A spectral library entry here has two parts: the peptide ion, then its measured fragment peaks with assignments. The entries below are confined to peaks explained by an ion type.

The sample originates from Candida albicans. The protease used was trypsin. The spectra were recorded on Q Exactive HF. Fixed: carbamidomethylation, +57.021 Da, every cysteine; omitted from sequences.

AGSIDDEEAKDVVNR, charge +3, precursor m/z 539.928
{129.066, 8} = b2
{173.129, 18} = internal SI-CO
{175.119, 6} = y1
{201.123, 3} = internal SI
{216.098, 7} = b3
{231.061, 3} = internal DD
{289.162, 3} = y2
{311.171, 4} = b4-H2O
{388.230, 8} = y3
{401.232, 9} = y7^2
{456.748, 4} = y8-H2O^2
{487.300, 9} = y4
{521.268, 10} = y9-H2O^2
{530.274, 13} = y9^2
{533.926, 5} = precursor-H2O^3
{534.259, 6} = precursor-NH3^3
{587.788, 22} = y10^2
{602.326, 20} = y5
{636.297, 3} = y11-H2O^2
{636.794, 4} = y11-NH3^2
{645.302, 100} = y11^2
{701.844, 28} = y12^2
{730.421, 11} = y6
{745.360, 21} = y13^2
{764.866, 8} = y14-H2O^2
{773.870, 24} = y14^2
{774.372, 25} = y14^2+i
{801.457, 11} = y7
{930.502, 6} = y8
{1289.590, 5} = y11
Est. probability: 99%

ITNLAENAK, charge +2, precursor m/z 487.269
{129.102, 13} = y1-H2O
{147.113, 9} = y1
{187.144, 45} = a2
{197.128, 8} = b2-H2O
{200.139, 12} = y2-H2O
{215.139, 27} = b2
{216.098, 11} = internal TN
{218.150, 6} = y2
{228.134, 8} = internal NL
{301.187, 10} = a3
{311.171, 14} = b3-H2O
{315.130, 6} = internal AEN
{315.166, 5} = y3-NH3
{329.181, 15} = b3
{332.193, 21} = y3
{443.224, 7} = y4-H2O
{461.235, 23} = y4
{532.272, 71} = y5
{645.356, 35} = y6
{742.373, 13} = y7-NH3
{759.398, 100} = y7
{842.436, 6} = y8-H2O
{843.421, 13} = y8-NH3
{860.446, 76} = y8
Est. probability: 99%

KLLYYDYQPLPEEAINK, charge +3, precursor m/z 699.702
{129.102, 52} = y1-H2O
{136.076, 35} = Imm-Y
{147.113, 8} = y1
{183.149, 18} = internal PL-CO
{199.180, 6} = internal LL-CO
{211.144, 8} = internal PL
{227.103, 5} = internal PE
{227.175, 5} = internal LL
{261.156, 7} = y2
{292.129, 5} = internal YQ
{355.270, 8} = b3
{356.145, 6} = internal PEE
{400.711, 22} = y7^2
{427.183, 15} = internal PEEA
{442.160, 6} = internal YYD
{445.277, 6} = y4
{518.333, 7} = b4
{540.265, 8} = internal PEEAI
{544.277, 6} = b8^2
{574.320, 7} = y5
{796.423, 32} = b6
{800.414, 100} = y7
{959.488, 13} = b7
{1010.551, 29} = y9
{1087.544, 40} = b8
Est. probability: 99%